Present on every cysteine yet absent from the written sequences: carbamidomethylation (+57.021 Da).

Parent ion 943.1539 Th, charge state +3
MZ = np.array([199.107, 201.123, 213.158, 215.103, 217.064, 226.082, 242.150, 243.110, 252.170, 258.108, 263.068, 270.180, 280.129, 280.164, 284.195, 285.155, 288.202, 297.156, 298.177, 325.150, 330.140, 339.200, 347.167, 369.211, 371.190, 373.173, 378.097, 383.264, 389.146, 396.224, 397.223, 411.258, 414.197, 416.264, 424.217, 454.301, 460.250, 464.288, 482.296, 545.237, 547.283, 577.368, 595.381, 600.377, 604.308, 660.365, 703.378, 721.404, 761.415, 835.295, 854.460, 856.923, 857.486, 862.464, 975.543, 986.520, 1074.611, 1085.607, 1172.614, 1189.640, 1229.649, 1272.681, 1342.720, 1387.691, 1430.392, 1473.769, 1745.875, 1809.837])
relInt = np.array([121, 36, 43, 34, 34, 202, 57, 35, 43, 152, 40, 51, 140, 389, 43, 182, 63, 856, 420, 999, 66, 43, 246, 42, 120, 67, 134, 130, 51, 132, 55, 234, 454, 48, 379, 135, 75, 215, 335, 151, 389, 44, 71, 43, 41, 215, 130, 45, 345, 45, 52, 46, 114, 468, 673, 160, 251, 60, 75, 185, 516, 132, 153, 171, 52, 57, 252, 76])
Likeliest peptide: [Gln->pyro-Glu]-QNVVPTVLALGSDVDM[Oxidation]DVLTTLSLGDR (99%)
Modified residues: cyclisation to pyroglutamate on the N-terminus and oxidation on M16; Elemental formula: C121H203N31O44S; Precursor error: +2.7 ppm; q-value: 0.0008; Neutral mass: 2826.440 Da; Stretches of unproven order: Q1-N2, P5-L10, G11-M16, G25-R27
Fragment ions:
| m/z | ion |
|---|---|
| 347.167 | y3 |
| 460.250 | y4 |
| 547.283 | y5 |
| 660.365 | y6 |
| 761.415 | y7 |
| 862.464 | y8 |
| 975.543 | y9 |
| 1074.611 | y10 |
| 1189.640 | y11 |
| 1809.837 | y17 |
| 226.082 | b2 |
| 325.150 | b3 |
| 424.217 | b4 |
| 330.140 | y3-NH3 |
| 1172.614 | y11-NH3 |
| 1272.681 | y12-CH4SO |
| 604.308 | b6-H2O |
| 703.378 | b7-H2O |
| 297.156 | a3 |
| 396.224 | a4 |
| 199.107 | internal PT |
| 201.123 | internal TV |
| 213.158 | internal VL |
| 215.103 | internal DV |
| 242.150 | internal ALG |
| 263.068 | internal DM[Oxidation] |
| 280.164 | internal VPT-H2O |
| 284.195 | internal VLA |
| 298.177 | internal VPT |
| 373.173 | internal LGSD |
| 378.097 | internal DM[Oxidation]D |
| 411.258 | internal PTVL |
| 482.296 | internal PTVLA |
| 595.381 | internal PTVLAL |

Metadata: The sample analysed here came from Homo sapiens. Conditions of this sample: material: skin, forearm (sun-exposed). Digestion of the proteins employed trypsin. Run on LTQ Orbitrap Velos.